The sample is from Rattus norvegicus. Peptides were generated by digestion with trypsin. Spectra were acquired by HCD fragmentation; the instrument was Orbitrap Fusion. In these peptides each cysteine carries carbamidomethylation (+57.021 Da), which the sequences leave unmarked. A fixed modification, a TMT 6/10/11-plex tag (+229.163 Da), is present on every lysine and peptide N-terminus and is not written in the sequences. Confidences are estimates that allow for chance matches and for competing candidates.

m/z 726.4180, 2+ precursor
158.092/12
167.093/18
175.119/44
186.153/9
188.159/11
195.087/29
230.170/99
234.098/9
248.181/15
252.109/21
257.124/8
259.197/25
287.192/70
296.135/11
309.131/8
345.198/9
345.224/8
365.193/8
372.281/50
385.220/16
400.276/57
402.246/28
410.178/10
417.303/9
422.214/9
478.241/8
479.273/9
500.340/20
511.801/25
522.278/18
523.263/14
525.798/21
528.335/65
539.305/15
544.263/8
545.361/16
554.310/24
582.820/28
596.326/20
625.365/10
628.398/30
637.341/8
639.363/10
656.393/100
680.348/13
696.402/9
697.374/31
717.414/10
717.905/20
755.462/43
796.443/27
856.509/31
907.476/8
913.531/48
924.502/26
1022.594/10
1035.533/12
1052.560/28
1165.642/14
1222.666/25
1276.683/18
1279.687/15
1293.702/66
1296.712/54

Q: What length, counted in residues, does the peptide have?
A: 12 residues.

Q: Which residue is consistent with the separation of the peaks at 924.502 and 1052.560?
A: The separation is 128.058, consistent with glutamine (Q) at residue mass 128.059.

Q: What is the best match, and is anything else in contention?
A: GLQQVTGHGGLR (very strong)

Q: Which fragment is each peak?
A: y1-NH3 = 158.092, int. GH-CO = 167.093, y1 = 175.119, int. GH = 195.087, intact tag = 230.170, int. GHG = 252.109, int. QQ = 257.124, a1 = 259.197, b1 = 287.192, int. TGH = 296.135, int. GHGG = 309.131, y3 = 345.224, int. HGGL = 365.193, a2 = 372.281, y4-NH3 = 385.220, b2 = 400.276, y4 = 402.246, a3 = 500.340, y5-NH3 = 522.278, b8(2+) = 525.798, b3 = 528.335, y5 = 539.305, b9(2+) = 554.310, b10(2+) = 582.820, y6 = 596.326, a4 = 628.398, b11(2+) = 639.363, b4 = 656.393, y7-NH3 = 680.348, y7 = 697.374, precursor-H2O(2+) = 717.414, precursor-NH3(2+) = 717.905, b5 = 755.462, y8 = 796.443, b6 = 856.509, y9-NH3 = 907.476, b7 = 913.531, y9 = 924.502, y10-NH3 = 1035.533, y10 = 1052.560, y11 = 1165.642

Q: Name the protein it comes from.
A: NADH dehydrogenase [ubiquinone] 1 alpha subcomplex subunit 12 (Ndufa12, F1LXA0), residues 14 to 25 (not unique: other genes encoding it, 1).

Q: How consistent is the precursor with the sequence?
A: Computed m/z 726.4177, giving +0.5 ppm error.

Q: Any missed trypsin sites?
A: None.

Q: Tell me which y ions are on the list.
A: y1, y3, y4, y5, y6, y7, y8, y9, y10 and y11.